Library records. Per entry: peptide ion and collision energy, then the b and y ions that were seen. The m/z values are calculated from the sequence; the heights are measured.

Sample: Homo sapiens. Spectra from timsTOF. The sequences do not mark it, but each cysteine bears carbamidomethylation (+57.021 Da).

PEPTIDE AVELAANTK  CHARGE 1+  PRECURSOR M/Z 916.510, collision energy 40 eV
362.203; 816 "y3"
433.241; 621 "y4"
484.277; 938 "b5"
504.278; 999 "y5"
617.362; 975 "y6"
669.357; 110 "b7"
746.404; 268 "y7"
770.404; 414 "b8"

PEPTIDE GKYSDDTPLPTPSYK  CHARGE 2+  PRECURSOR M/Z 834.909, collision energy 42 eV
494.261; 759 "y4"
551.246; 927 "b5"
595.309; 566 "y5"
666.273; 999 "b6"
692.361; 867 "y6"
767.321; 229 "b7"
977.457; 470 "b9"
1003.546; 722 "y9"
1175.558; 493 "b11"

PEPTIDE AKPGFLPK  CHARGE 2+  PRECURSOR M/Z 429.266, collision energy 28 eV
244.166; 979 "y2"
357.250; 657 "y3"
561.340; 349 "y5"
614.366; 375 "b6"
658.392; 999 "y6"

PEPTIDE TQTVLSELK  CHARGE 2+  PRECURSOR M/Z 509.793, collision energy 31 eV
230.114; 768 "b2"
476.271; 900 "y4"
589.356; 999 "y5"
688.424; 834 "y6"
789.472; 845 "y7"
917.530; 648 "y8"

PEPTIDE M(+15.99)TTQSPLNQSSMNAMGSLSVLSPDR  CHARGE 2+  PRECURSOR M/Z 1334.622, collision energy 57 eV
474.231; 588 "y4"
565.229; 823 "b5"
773.415; 661 "y7"
889.408; 676 "b8"
1017.467; 999 "b9"
1638.692; 470 "b15"

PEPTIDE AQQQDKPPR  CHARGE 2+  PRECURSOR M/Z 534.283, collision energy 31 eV
328.162; 387 "b3"
369.224; 410 "y3"
456.220; 999 "b4"
497.319; 751 "y4"
612.346; 875 "y5"
740.405; 240 "y6"
868.464; 960 "y7"

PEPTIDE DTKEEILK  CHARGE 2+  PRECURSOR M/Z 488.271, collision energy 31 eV
217.082; 194 "b2"
260.197; 150 "y2"
345.177; 227 "b3"
373.281; 158 "y3"
474.219; 204 "b4"
502.324; 242 "y4"
603.262; 229 "b5"
631.366; 999 "y5"
716.346; 313 "b6"
759.461; 637 "y6"
829.430; 130 "b7"
860.509; 148 "y7"

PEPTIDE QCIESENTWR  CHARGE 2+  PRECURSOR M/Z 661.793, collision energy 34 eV
289.096; 368 "b2"
361.198; 259 "y2"
402.181; 234 "b3"
462.246; 422 "y3"
531.223; 338 "b4"
576.289; 229 "y4"
705.331; 661 "y5"
792.363; 895 "y6"
921.406; 999 "y7"
1034.490; 259 "y8"
1194.521; 214 "y9"

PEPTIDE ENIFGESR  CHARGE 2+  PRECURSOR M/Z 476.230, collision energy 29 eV
244.093; 542 "b2"
262.151; 463 "y2"
391.194; 670 "y3"
448.215; 999 "y4"
595.283; 835 "y5"
708.367; 372 "y6"
822.410; 390 "y7"

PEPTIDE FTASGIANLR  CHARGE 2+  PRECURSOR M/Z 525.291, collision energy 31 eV
249.123; 386 "b2"
288.203; 279 "y2"
473.283; 364 "y4"
577.298; 110 "b6"
586.367; 165 "y5"
643.389; 217 "y6"
730.421; 617 "y7"
801.458; 999 "y8"
902.505; 309 "y9"

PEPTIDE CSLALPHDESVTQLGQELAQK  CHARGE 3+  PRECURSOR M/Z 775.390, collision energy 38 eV
248.070; 809 "b2"
346.208; 859 "y3"
361.154; 735 "b3"
432.191; 603 "b4"
443.753; 883 "y8(2+)"
459.293; 487 "y4"
512.232; 759 "b9(2+)"
545.275; 314 "b5"
555.748; 735 "b10(2+)"
588.335; 396 "y5"
605.282; 999 "b11(2+)"
642.328; 495 "b6"
655.806; 595 "b12(2+)"
716.394; 669 "y6"
719.835; 702 "b13(2+)"
773.391; 660 "y14(2+)"
773.415; 892 "y7"
776.377; 917 "b14(2+)"
886.499; 702 "y8"
890.447; 867 "y16(2+)"
894.414; 380 "b8"
933.439; 438 "b17(2+)"
946.989; 561 "y17(2+)"
1023.456; 446 "b9"
1082.566; 702 "y20(2+)"
1115.605; 264 "y10"
1209.557; 182 "b11"
1310.604; 611 "b12"